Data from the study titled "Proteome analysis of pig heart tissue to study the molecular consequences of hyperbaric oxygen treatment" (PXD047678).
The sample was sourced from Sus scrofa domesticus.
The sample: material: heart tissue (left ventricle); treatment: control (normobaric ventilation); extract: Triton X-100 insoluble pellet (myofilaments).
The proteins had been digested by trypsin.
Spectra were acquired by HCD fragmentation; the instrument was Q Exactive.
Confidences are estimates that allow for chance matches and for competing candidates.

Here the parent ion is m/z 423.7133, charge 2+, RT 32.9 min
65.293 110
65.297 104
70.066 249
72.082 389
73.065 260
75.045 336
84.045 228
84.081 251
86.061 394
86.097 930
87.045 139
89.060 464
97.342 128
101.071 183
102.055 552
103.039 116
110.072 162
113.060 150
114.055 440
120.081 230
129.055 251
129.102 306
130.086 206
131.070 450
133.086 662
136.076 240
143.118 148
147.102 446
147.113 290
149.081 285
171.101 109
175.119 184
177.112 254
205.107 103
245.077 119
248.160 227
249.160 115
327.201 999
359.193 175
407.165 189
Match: [Acetyl]-AEDIQTK
Confidence in the match: 0.98
Chemical formula: C35H59N9O15
Monoisotopic mass: 845.4131 Da
Error: -1.2 ppm
Share of listed intensity explained: 36%
Backbone bonds with an ion: 3 of 6
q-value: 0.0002
Precursor neutral mass: 845.412 Da
Residues the ladder does not order: E2-Q5
Peaks accounted for:
65.293 110 unknown
65.297 104 unknown
70.066 249 unknown
72.082 389 unknown
73.065 260 unknown
75.045 336 unknown
84.045 228 imm. E-H2O
84.081 251 imm. K-NH3
86.061 394 a1
86.097 930 imm. L/I
87.045 139 unknown
89.060 464 unknown
97.342 128 unknown
101.071 183 imm. Q
102.055 552 imm. E
103.039 116 unknown
110.072 162 unknown
113.060 150 unknown
114.055 440 b1
120.081 230 unknown
129.055 251 unknown
129.102 306 y1-H2O
130.086 206 y1-NH3
131.070 450 unknown
133.086 662 unknown
136.076 240 unknown
143.118 148 unknown
147.102 446 unknown
147.113 290 y1
149.081 285 unknown
171.101 109 unknown
175.119 184 unknown
177.112 254 unknown
205.107 103 unknown
245.077 119 unknown
248.160 227 y2
249.160 115 unknown
327.201 999 unknown
359.193 175 y3-NH3
407.165 189 unknown